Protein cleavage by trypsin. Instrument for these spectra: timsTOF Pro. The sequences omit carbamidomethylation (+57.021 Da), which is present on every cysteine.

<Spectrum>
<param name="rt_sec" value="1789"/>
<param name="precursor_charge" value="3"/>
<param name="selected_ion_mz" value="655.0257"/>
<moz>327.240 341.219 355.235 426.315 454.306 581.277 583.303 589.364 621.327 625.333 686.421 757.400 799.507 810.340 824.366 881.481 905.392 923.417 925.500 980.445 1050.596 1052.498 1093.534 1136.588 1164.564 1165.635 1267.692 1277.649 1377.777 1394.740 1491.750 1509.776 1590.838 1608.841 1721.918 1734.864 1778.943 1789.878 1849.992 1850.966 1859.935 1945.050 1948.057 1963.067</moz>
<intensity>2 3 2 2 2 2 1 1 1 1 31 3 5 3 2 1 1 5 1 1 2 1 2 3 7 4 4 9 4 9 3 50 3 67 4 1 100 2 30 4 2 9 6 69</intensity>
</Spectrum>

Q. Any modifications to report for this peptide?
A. Modifications to report: none.

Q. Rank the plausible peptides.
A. LAGLVDQTDNHIPTLTVR (0.99)

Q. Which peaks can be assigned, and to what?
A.
  589.364 y5
  686.421 y6
  799.507 y7
  1050.596 y9
  1165.635 y10
  1394.740 y12
  1509.776 y13
  1608.841 y14
  1721.918 y15
  1778.943 y16
  1849.992 y17
  925.500 y17++
  355.235 b4
  454.306 b5
  1164.564 b11
  1277.649 b12
  625.333 y11-NH3++
  1491.750 y13-H2O
  1590.838 y14-H2O
  327.240 a4
  1963.067 parent
  341.219 AGLV internal

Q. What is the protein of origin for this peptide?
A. ABC transporter G family member 31 (AM587_10008848, A0A0W8D842), residues 191 to 208; number of other genes with the same peptide: 10.

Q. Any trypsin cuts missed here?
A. Zero.

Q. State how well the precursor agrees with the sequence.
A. The m/z should be 655.0251 in theory, so the error is +0.9 ppm.